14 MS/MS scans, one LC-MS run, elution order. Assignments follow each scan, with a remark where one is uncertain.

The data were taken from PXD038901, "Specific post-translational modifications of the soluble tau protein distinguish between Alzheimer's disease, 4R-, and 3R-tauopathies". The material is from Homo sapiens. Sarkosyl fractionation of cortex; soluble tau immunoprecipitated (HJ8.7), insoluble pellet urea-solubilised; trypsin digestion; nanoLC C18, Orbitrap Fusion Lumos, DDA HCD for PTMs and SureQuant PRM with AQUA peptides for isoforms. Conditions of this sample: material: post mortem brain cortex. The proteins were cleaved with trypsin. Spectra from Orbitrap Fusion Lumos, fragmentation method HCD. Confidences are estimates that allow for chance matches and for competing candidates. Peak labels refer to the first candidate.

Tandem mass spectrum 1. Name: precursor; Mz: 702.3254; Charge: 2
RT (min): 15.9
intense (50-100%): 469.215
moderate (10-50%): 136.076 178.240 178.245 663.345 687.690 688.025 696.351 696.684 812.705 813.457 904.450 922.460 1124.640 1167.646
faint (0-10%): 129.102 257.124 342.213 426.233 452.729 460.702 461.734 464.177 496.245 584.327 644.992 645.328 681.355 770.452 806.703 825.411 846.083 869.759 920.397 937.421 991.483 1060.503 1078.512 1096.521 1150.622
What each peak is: imm(Y) (136.08), y4 (426.23), y10-18^2+ (452.73), y10^2+ (461.73), b5-18 (464.18), y11-18^2+ (496.25), y7-18 (663.35), y7 (681.36), y9 (825.41), y10-18 (904.45), y10 (922.46), y11-18 (991.48), y12-18 (1078.51), y12 (1096.52)
Peptide matches:
  SGYSSPGSPGTPGSR[Label:13C(6)15N(4)] (good, 90%)
Matched intensity: 26% | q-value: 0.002 | From protein: Microtubule-associated protein tau (MAPT, P10636)

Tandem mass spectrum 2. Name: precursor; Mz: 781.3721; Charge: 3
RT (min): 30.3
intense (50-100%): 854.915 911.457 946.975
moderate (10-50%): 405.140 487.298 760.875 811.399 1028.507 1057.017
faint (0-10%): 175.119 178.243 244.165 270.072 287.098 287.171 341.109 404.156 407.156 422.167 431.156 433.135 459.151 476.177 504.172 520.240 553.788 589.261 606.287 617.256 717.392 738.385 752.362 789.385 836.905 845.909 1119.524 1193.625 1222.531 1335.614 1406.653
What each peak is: y1 (175.12), b3-17 (270.07), b3 (287.10), int(N[Deamidated]GYA) (407.16), b4-17 (433.14), y5 (487.30), b5-17 (504.17), y10^2+ (553.79), b6-17 (617.26), y14-17^2+ (752.36), y14^2+ (760.88), y15^2+ (811.40), y16-18^2+ (845.91), y16^2+ (854.92), y17^2+ (911.46), y18^2+ (946.98), y19^2+ (1028.51), y20^2+ (1057.02), y13-17 (1406.65)
Peptide matches:
  NN[Deamidated]GYAISTPTSEQYRGDGIAAR (good, 90%)
Matched intensity: 80% | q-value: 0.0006 | From protein: 2-oxoisovalerate dehydrogenase subunit alpha, mitochondrial (BCKDHA, P12694)

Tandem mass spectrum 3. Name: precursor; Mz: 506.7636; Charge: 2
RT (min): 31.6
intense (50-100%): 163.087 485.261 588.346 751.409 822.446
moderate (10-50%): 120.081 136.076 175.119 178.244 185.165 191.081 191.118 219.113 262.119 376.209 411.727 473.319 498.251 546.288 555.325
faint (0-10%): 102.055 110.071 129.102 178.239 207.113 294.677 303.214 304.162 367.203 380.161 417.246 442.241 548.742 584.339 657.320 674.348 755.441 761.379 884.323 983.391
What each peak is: imm(F) (120.08), imm(Y) (136.08), a1 (163.09), y1 (175.12), b1 (191.08), b2 (262.12), y5^2+ (294.68), y2 (303.21), y6-18^2+ (367.20), y6^2+ (376.21), y7^2+ (411.73), y4 (473.32), prec-17^2+ (498.25), y5 (588.35), y6 (751.41), y7 (822.45)
Peptide matches:
  [Carbamyl]-FAYDGLKR (good, 90%)
Matched intensity: 71% | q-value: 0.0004 | From protein: NADH-ubiquinone oxidoreductase 75 kDa subunit, mitochondrial (NDUFS1, P28331)

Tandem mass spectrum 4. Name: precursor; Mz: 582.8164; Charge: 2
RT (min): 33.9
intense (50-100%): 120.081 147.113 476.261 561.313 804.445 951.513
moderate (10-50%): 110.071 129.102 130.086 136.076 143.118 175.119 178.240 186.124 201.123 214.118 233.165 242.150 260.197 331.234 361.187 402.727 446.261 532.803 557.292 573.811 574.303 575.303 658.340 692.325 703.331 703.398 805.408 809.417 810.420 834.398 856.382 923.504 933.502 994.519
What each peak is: imm(F) (120.08), y1-18 (129.10), y1-17 (130.09), y1 (147.11), a2 (186.12), b2 (214.12), y2 (260.20), y3 (331.23), b3 (361.19), y7^2+ (402.73), y4 (446.26), y8^2+ (476.26), y9^2+ (532.80), y5-18 (557.29), prec-18^2+ (573.81), prec-17^2+ (574.30), y5 (575.30), y6 (703.40), y7 (804.45), b7 (834.40), y8-18 (933.50), y8 (951.51)
Peptide matches:
  [Carbamyl]-GIFTKEDALK (good, 90%)
Matched intensity: 69% | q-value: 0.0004 | From protein: Pyruvate dehydrogenase protein X component, mitochondrial (PDHX, O00330)

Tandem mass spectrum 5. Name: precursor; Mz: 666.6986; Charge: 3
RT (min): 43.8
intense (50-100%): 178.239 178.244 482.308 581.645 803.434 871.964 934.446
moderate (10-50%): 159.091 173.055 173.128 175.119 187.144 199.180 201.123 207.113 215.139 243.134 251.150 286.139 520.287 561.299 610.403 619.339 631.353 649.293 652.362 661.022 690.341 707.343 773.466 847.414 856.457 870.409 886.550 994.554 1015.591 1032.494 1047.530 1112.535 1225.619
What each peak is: y1 (175.12), int(LE-28) (215.14), int(LE) (243.13), int(LH) (251.15), y4 (482.31), y14^3+ (581.65), y5 (610.40), y15^3+ (619.34), prec-17^3+ (661.02), b6 (707.34), y6 (773.47), y13^2+ (803.43), b7 (870.41), y14^2+ (871.96), y7 (886.55), y8 (1015.59), b9 (1112.54), b10 (1225.62)
Peptide matches:
  [Carbamyl]-VLHGEQYLELYKPLPR (fair, 70%)

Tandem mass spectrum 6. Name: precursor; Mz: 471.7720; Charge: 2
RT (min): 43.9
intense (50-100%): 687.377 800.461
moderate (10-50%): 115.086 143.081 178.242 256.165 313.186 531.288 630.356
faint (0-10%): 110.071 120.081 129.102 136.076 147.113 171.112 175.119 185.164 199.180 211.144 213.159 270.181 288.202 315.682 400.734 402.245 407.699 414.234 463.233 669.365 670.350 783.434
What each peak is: a1 (115.09), b1 (143.08), int(LG) (171.11), y1 (175.12), b2 (256.17), int(LGV) (270.18), y2 (288.20), b3 (313.19), y5^2+ (315.68), y7^2+ (400.73), y3 (402.25), y4 (531.29), y5 (630.36), y6-18 (669.37), y6-17 (670.35), y6 (687.38), y7-17 (783.43), y7 (800.46)
Peptide matches:
  [Carbamyl]-VLGVENLR (fair, 80%)

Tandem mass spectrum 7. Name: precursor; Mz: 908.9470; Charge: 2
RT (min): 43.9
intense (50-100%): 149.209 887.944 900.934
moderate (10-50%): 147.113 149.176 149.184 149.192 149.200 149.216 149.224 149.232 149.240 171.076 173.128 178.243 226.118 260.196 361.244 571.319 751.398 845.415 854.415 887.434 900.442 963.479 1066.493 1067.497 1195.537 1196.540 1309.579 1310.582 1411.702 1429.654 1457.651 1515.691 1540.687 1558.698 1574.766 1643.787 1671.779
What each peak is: y1 (147.11), b2-18 (226.12), y2 (260.20), y3 (361.24), y6 (751.40), b7 (854.42), y8 (963.48), b9 (1066.49), b10 (1195.54), b10 13C (1196.54), b11 (1309.58)
Peptide matches:
  [Carbamyl]-SIYGSRFPDENFTLK (good, 85%)
Matched intensity: 22% | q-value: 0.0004 | From protein: Peptidyl-prolyl cis-trans isomerase F, mitochondrial (PPIF, P30405)

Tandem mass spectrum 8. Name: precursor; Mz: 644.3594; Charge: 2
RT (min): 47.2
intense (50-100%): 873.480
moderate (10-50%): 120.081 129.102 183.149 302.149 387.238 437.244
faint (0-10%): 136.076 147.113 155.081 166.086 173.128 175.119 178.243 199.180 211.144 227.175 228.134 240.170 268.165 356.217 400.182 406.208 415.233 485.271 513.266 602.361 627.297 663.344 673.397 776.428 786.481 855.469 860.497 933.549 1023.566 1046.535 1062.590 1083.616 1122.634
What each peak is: imm(F) (120.08), y1-18 (129.10), y1 (147.11), int(GP) (155.08), int(PI-28) (183.15), int(PI) (211.14), int(GPI) (268.17), b3 (302.15), a4 (387.24), y3 (406.21), b4 (415.23), y8^2+ (437.24), y9-17^2+ (485.27), y6 (663.34), y7 (776.43), y8-18 (855.47), y8 (873.48), y10 (1083.62), y11-18 (1122.63)
Peptide matches:
  FGPIPLGSLGW[Oxidation]K (fair, 75%)

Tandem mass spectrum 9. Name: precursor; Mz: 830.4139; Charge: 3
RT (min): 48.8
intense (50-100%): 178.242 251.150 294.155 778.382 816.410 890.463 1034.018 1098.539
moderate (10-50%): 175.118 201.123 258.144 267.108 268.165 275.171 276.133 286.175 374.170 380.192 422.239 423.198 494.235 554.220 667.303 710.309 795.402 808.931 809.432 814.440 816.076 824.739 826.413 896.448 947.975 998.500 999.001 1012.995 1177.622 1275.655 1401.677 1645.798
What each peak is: y2-17 (258.14), int(HE) (267.11), int(ALT-18) (268.17), y2 (275.17), int(FQ) (276.13), int(ALT) (286.18), b2 (294.16), int(PFE) (374.17), y3 (422.24), b3 (423.20), b4 (494.24), b6 (710.31), y6-17 (778.38), y6 (795.40), y13^2+ (808.93), y13^2+ 13C (809.43), prec-17^3+ (824.74), y14^2+ (890.46), y7 (896.45), y15^2+ (947.98), y16^2+ (998.50), y16^2+ 13C (999.00), y17^2+ (1034.02), y18^2+ (1098.54), y10 (1177.62)
Peptide matches:
  [Carbamyl]-LHEATDYPWRPALTPFEFQK (good, 85%)
Matched intensity: 66% | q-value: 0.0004 | From protein: Laminin subunit gamma-1 (LAMC1, P11047)

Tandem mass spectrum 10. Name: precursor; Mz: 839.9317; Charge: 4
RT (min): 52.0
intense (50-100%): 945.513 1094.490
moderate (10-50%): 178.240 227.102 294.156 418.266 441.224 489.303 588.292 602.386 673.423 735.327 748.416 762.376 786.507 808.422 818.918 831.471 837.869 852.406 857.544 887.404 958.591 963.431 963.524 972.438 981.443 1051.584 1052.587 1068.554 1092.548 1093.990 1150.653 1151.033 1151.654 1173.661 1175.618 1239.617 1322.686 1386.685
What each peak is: y4 (418.27), y5 (489.30), y6 (602.39), y7 (673.42), y8 (786.51), y9 (857.54), y10 (958.59), b20^2+ (1093.99)
Peptide matches:
  NFTGR[Deamidated]NDANPETHAFVTSPEIVTALAIAGTLK (fair, 65%)
  N[Deamidated]FTGRNDANPETHAFVTSPEIVTALAIAGTLK (speculative, 10%)
  NFTGRNDAN[Deamidated]PETHAFVTSPEIVTALAIAGTLK (speculative, 5%)
  NFTGRN[Deamidated]DANPETHAFVTSPEIVTALAIAGTLK (speculative, 5%)
The peaks do not settle the modification site.
From protein: Aconitate hydratase, mitochondrial (ACO2, Q99798)

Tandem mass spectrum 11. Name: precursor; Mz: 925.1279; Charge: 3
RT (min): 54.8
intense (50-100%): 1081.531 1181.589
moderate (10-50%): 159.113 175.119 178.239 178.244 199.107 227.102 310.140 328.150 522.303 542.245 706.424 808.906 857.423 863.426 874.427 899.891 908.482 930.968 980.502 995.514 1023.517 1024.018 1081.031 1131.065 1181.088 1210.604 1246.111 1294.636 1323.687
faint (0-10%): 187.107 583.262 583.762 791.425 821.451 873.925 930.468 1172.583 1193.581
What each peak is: -
Peptide matches: no peptide assigned

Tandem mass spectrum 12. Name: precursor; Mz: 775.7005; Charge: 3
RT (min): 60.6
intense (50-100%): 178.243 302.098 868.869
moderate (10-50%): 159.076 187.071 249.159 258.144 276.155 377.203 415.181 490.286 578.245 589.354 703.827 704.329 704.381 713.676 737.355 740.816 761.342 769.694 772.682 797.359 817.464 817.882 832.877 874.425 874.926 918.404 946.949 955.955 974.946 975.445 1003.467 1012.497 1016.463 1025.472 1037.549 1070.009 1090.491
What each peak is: a2 (159.08), b2 (187.07), y2-18 (258.14), y2 (276.16), b3 (302.10), y3 (377.20), b4 (415.18), y4 (490.29), b5 (578.25), y5 (589.35), y6 (704.38), y18^3+ (713.68), y19^3+ (737.36), y13^2+ (761.34), prec-18^3+ (769.69), y7 (817.46), y14^2+ (817.88), y15^2+ (874.43), y15^2+ 13C (874.93), y16-18^2+ (946.95), y16^2+ (955.96), y17^2+ (1012.50), y9 (1037.55), y18^2+ (1070.01)
Peptide matches:
  DADLYLLDSPFGYLDVLTEK with a calcium ion in place of two protons (+37.947 Da) (unlocalised) (good, 90%)
From protein: Cystic fibrosis transmembrane conductance regulator (CFTR, P13569)

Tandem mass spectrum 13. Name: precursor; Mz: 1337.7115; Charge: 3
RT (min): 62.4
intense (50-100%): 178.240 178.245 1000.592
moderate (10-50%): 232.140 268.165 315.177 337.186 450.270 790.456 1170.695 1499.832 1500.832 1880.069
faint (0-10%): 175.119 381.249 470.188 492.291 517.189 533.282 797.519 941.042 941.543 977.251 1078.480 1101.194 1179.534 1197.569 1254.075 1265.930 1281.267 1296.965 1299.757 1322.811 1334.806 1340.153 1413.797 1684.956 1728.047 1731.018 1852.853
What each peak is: y1 (175.12), y2 (232.14), int(GLP) (268.17), int(LPAV) (381.25), y4 (492.29), b5 (517.19), y7 (790.46), y18^2+ (941.04), y18^2+ 13C (941.54), y9 (1000.59), y11 (1170.70), y12 (1299.76), y13 (1413.80), y14 (1500.83), y16 (1684.96)
Peptide matches:
  SAQDDIFTQAVNMAGLPAVSIPVALSNQ[Deamidated]GLPIGLQFIGR picked at isotope +1 (speculative, 35%)
  SAQDDIFTQAVNMAGLPAVSIPVALSN[Deamidated]QGLPIGLQFIGR picked at isotope +1 (speculative, 25%)
  SAQDDIFTQAVNMAGLPAVSIPVALSNQGLPIGLQFIGR picked at isotope +2 (speculative, 15%)
  SAQDDIFTQ[Deamidated]AVNMAGLPAVSIPVALSNQGLPIGLQFIGR picked at isotope +1 (speculative, 10%)
The extra dalton could be deamidation or an isotope peak.
From protein: Glutamyl-tRNA(Gln) amidotransferase subunit A, mitochondrial (QRSL1, Q9H0R6)

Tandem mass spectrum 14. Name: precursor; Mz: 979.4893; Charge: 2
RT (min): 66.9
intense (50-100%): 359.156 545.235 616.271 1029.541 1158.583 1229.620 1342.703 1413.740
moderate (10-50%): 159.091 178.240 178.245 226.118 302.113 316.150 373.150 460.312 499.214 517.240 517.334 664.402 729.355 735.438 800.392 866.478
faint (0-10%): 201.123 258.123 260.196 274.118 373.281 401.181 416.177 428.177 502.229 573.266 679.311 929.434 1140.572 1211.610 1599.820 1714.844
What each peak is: imm(W) (159.09), int(SL) (201.12), b2-18 (226.12), int(WA) (258.12), y2 (260.20), int(DW-28) (274.12), int(DW) (302.11), b3 (359.16), int(DWA) (373.15), y3 (373.28), int(VDW) (401.18), y4 (460.31), a4 (517.24), y5 (517.33), b4 (545.24), b5 (616.27), y6 (664.40), b6 (729.36), y7 (735.44), b7 (800.39), y8 (866.48), b8 (929.43), y9 (1029.54), y10-18 (1140.57), y10 (1158.58), y11-18 (1211.61), y11 (1229.62), y12 (1342.70), y13 (1413.74), y14 (1599.82), y15 (1714.84)
Peptide matches:
  [Carbamyl]-TVDWALAEYMAFGSLLK (good, 90%)
Matched intensity: 91% | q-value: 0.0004